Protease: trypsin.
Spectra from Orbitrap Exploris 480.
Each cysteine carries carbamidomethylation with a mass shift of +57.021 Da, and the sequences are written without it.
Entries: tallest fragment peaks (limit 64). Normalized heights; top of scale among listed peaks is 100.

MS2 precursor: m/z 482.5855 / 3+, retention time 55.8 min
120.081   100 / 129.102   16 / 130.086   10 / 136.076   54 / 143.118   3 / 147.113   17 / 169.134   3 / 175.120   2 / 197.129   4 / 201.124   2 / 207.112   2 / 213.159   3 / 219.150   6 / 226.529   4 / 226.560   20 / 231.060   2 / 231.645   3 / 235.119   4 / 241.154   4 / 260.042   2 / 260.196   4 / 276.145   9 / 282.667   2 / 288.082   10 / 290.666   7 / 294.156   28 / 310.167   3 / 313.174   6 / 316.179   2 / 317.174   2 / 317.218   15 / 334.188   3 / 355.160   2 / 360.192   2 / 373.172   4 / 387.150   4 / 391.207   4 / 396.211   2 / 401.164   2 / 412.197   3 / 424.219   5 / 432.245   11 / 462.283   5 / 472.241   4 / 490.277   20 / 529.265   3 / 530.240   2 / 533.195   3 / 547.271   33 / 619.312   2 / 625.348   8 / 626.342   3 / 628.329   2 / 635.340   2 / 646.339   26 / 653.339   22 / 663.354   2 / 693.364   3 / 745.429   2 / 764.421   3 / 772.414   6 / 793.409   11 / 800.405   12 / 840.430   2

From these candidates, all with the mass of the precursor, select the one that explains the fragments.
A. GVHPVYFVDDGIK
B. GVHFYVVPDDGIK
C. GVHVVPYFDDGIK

Choose A, GVHPVYFVDDGIK. b and y ions with a match: 12 for A, 6 for B and 6 for C.

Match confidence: very strong
Peaks accounted for: 147.113 is y1; 260.196 is y2; 317.218 is y3; 432.245 is y4; 547.271 is y5; 646.339 is y6; 793.409 is y7; 294.156 is b3; 391.207 is b4; 490.277 is b5; 653.339 is b6; 800.405 is b7; 130.086 is y1-NH3; 529.265 is y5-H2O; 530.240 is y5-NH3; 628.329 is y6-H2O; 276.145 is b3-H2O; 129.102 is a2; 462.283 is a5; 625.348 is a6; 772.414 is a7; 169.134 is int. PV-CO; 197.129 is int. PV; 231.060 is int. DD; 235.119 is int. HP; 288.082 is int. DDG; 334.188 is int. VHP; 360.192 is int. PVY; 387.150 is int. VDDG; 401.164 is int. DDGI; 120.081 is imm. F; 136.076 is imm. Y